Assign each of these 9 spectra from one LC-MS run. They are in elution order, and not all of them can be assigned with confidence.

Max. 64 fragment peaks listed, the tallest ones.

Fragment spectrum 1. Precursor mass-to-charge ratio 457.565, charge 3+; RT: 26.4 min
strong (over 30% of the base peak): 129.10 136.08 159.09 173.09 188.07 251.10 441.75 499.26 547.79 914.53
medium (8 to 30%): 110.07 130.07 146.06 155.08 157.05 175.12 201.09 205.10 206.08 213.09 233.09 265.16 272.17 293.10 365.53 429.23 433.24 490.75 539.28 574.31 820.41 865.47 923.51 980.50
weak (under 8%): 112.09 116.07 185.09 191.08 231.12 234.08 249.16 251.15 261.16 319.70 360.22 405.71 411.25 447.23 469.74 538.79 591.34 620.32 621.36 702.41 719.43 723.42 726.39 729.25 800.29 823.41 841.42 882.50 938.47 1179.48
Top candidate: none found

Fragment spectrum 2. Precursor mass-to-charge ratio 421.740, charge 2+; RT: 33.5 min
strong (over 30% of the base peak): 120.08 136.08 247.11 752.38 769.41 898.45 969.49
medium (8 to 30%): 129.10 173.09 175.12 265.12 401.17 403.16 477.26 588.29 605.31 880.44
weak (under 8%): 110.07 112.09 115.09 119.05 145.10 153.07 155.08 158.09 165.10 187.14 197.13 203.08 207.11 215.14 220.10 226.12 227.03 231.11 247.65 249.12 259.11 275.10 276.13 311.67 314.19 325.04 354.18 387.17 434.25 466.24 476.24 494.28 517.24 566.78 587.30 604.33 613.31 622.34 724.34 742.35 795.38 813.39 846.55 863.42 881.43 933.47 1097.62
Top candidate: no confident match
Part of the spectrum fits: EYAEFQYRR (3+), giving y1 175.12 | y3 494.28 | y4 622.34 | y5 769.41 | y6 898.45 | y7 969.49

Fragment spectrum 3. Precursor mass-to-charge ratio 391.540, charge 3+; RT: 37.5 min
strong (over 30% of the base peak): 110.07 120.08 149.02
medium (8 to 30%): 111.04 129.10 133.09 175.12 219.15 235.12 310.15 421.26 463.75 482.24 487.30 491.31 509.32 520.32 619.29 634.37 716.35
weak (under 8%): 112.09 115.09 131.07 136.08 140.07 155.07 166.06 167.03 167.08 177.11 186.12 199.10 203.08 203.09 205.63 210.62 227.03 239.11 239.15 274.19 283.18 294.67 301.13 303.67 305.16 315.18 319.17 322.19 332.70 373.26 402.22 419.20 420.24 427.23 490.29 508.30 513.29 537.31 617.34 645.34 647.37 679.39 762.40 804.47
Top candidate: ETLIPHYSGR (prob. 85%)
Modified residues: none
Intensity explained: 22%
Bonds covered: 5 of 9
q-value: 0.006
Fragment assignments: imm(H) 110.07 | imm(R-NH3) 112.09 | imm(Y) 136.08 | y1 175.12 | y5 2+ 310.15 | y3 319.17 | y4 482.24 | y5 619.29 | y6 716.35
Probable co-eluting peptide: HTKAVNVVRF (3+), giving b2 239.11 | y2 322.19 | y3 421.26 | y4 520.32 | b5 537.31 | y5 634.37 | y7 804.47

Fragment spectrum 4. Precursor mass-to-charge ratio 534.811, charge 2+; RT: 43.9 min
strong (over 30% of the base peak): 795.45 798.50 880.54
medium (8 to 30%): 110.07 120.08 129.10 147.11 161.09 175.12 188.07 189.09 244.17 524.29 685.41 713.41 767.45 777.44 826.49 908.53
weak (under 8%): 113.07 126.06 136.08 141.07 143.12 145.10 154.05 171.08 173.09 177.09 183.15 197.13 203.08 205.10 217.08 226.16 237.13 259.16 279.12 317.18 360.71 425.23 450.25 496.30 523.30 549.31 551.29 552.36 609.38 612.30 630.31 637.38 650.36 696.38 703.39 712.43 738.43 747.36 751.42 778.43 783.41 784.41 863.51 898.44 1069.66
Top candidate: RPNGVITGLAA (prob. 95%)
Modified residues: none
Intensity explained: 44%
Bonds covered: 6 of 10
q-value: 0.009
Fragment assignments: y2 161.09 | b2-NH3 237.13 | b7-H2O 2+ 360.71 | b4 425.23 | a5 496.30 | b5 524.29 | a6 609.38 | b6 637.38 | b7 738.43 | a8 767.45 | b8-H2O 777.44 | b8-NH3 778.43 | b8 795.45 | a9 880.54 | b9 908.53
Probable co-eluting peptide: GTQSFVFQR (2+), giving y1 175.12 | y3 450.25 | y4 549.31 | y5 696.38 | y6 783.41

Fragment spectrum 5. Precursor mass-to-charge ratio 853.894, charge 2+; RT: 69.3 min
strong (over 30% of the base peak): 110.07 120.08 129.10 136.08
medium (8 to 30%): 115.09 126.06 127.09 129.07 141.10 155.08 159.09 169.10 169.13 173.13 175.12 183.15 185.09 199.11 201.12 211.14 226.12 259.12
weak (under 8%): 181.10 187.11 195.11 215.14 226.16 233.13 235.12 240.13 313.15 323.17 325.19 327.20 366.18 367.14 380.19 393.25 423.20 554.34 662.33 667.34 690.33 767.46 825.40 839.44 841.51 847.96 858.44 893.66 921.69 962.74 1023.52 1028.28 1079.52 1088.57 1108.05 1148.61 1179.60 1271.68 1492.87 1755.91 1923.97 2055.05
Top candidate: unassigned

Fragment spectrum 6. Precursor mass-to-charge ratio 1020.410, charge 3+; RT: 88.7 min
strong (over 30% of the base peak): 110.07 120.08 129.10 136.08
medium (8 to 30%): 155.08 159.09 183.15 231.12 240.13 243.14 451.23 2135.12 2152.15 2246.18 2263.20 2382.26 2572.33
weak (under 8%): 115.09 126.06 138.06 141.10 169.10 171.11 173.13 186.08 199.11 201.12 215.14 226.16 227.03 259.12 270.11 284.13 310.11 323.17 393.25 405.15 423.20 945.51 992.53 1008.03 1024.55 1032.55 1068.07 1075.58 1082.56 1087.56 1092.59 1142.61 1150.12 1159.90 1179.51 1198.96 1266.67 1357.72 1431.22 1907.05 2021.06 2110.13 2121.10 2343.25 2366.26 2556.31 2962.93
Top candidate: none found

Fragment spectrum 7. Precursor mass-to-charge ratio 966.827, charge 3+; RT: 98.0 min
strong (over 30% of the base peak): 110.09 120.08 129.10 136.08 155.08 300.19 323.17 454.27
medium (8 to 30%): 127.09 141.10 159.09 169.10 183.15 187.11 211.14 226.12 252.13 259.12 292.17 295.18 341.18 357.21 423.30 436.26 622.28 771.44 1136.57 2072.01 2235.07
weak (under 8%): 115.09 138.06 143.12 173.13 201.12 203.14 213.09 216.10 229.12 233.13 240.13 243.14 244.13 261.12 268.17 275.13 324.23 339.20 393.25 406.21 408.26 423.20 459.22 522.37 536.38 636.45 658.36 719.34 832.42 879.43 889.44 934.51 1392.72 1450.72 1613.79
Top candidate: not identified

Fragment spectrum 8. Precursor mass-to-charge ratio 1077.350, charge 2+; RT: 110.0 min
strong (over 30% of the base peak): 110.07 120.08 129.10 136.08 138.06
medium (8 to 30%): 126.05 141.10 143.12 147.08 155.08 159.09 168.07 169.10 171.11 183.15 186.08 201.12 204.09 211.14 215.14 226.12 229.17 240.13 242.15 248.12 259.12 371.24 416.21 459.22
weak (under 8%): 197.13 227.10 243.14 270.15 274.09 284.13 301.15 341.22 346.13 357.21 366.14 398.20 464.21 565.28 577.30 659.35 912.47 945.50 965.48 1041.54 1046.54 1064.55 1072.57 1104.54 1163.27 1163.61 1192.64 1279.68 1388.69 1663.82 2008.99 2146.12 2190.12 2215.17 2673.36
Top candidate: no confident match

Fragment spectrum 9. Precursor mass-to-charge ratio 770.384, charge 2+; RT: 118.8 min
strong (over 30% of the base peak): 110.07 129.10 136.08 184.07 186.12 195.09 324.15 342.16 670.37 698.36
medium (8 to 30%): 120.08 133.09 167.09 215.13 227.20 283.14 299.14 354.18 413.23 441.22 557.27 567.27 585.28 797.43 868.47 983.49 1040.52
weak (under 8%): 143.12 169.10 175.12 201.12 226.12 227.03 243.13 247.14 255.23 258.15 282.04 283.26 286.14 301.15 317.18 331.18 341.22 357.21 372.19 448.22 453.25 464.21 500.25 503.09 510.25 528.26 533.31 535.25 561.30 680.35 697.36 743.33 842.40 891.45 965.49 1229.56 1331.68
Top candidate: no reliable match

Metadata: This one is from Homo sapiens. Conditions of this sample: material: lung tumor tissue; clinical group: non-small cell lung carcinoma; extract: MHC class I immunoprecipitation (W6/32), eluted peptides. The peptides were not produced by a protease digestion step. Acquired on orbitrap.